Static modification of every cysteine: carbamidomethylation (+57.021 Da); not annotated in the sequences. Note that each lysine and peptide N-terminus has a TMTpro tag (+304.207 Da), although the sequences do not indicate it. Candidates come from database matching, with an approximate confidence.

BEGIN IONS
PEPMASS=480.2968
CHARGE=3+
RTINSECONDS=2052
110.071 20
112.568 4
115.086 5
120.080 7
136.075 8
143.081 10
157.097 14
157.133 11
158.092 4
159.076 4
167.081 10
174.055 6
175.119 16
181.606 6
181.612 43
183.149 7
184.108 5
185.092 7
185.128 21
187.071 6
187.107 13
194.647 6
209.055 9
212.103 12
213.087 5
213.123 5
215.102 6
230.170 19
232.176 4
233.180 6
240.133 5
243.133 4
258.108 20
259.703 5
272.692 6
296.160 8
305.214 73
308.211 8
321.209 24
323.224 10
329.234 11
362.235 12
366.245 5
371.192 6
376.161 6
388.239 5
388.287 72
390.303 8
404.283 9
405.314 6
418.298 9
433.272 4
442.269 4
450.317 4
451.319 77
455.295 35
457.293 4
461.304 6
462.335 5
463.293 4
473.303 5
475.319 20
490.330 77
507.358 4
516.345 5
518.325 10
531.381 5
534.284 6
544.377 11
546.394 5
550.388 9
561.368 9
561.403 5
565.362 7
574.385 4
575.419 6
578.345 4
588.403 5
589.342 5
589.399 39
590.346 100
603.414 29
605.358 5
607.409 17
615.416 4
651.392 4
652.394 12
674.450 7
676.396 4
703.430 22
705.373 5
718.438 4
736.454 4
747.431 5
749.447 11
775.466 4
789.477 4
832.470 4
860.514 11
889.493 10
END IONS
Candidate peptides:
- GLDIEGVK, probability 0.99
PTMs: only the fixed ones
Formula: C52[13C]14H113N11[15N]4O19
Calculated monoisotopic mass: 1437.8688 Da
Explained intensity: 31%
Protein: Probable ATP-dependent RNA helicase DDX27 (DDX27, Q96GQ7)
Peak assignments:
- y1, 451.319
- y2, 550.388
- y3, 607.409
- y4, 736.454
- b1, 362.235
- b2, 475.319
- b3, 590.346
- b4, 703.430
- b5, 832.470
- b6, 889.493
- y3-H2O, 589.399
- y4-H2O, 718.438
- whole tag, 305.214

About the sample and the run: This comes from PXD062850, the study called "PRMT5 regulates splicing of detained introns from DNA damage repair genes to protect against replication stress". Biological source: Homo sapiens. Recorded for this sample: material: Merkel cell carcinoma cells. Protease used: trypsin. Measured on Orbitrap Eclipse (HCD).